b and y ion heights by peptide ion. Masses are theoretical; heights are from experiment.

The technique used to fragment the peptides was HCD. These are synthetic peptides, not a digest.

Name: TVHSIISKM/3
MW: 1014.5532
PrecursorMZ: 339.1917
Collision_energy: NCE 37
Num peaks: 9
150.058 41 y1
201.123 69 b2
278.153 62 y2
338.182 100 b3
365.185 64 y3
425.214 34 b4
478.269 13 y4
538.298 8 b5
678.385 6 y6

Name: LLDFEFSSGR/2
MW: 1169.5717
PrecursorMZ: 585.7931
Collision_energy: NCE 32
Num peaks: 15
175.119 2 y1
227.175 19 b2
232.140 2 y2
319.172 3 y3
342.202 17 b3
406.204 12 y4
415.196 1 y7(2+)
489.271 1 b4
529.251 1 y9(2+)
553.273 31 y5
618.313 1 b5
682.315 27 y6
829.384 36 y7
944.411 100 y8
1057.495 14 y9

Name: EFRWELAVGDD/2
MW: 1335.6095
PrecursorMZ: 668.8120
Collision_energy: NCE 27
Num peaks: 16
134.045 37 y1
249.072 41 y2
306.093 45 y3
405.162 39 y4
431.216 5 b6(2+)
433.219 5 b3
466.735 18 b7(2+)
476.199 11 y5
516.269 7 b8(2+)
589.283 5 y6
619.299 4 b4
748.341 18 b5
861.425 31 b6
932.462 100 b7
1031.531 100 b8
1088.552 24 b9

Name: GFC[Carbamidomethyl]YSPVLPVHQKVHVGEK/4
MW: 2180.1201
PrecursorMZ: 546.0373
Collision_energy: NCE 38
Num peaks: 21
147.113 50 y1
205.097 29 b2
276.155 10 y2
333.177 41 y3
365.128 22 b3
419.907 6 y11(3+)
432.245 27 y4
522.975 10 y14(3+)
531.296 70 y9(2+)
569.304 25 y5
580.830 10 y10(2+)
629.357 100 y11(2+)
668.373 19 y6
685.899 56 y12(2+)
735.433 12 y13(2+)
757.385 6 b13(2+)
783.959 25 y14(2+)
796.468 19 y7
924.526 24 y8
1061.585 22 y9
1257.706 20 y11

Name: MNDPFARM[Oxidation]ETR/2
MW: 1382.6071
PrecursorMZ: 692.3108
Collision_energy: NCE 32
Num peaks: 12
175.119 14 y1
246.091 6 b2
276.167 57 y2
361.118 8 b3
405.209 3 y3
512.256 100 y8(2+)
552.245 2 y4
569.769 2 y9(2+)
676.276 2 b6
832.377 2 b7
1108.455 7 b9
1209.503 2 b10

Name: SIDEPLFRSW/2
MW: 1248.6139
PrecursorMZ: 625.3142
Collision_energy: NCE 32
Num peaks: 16
201.123 21 b2
205.097 2 y1
292.129 3 y2
316.150 26 b3
354.695 1 y5(2+)
403.221 17 y6(2+)
445.193 3 b4
448.230 8 y3
542.246 1 b5
595.299 13 y4
708.383 10 y5
805.436 100 y6
934.478 20 y7
958.499 2 b8
1045.531 1 b9
1049.505 55 y8

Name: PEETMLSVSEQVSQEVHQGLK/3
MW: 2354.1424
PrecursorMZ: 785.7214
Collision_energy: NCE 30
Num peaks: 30
147.113 15 y1
159.113 4 y3(2+)
227.103 58 b2
317.218 13 y3
356.145 37 b3
445.277 24 y4
457.193 27 b4
513.272 19 y9(2+)
582.336 33 y5
588.233 13 b5
626.836 5 y11(2+)
681.404 20 y6
701.317 31 b6
734.873 14 y13(2+)
788.349 13 b7
810.447 29 y7
827.923 20 y15(2+)
884.465 14 y16(2+)
887.418 6 b8
938.505 7 y8
949.986 15 y17(2+)
974.450 5 b9
1000.510 6 y18(2+)
1025.537 100 y9
1065.031 19 y19(2+)
1124.606 30 y10
1129.552 5 y20(2+)
1231.551 4 b11
1252.664 14 y11
1468.739 12 y13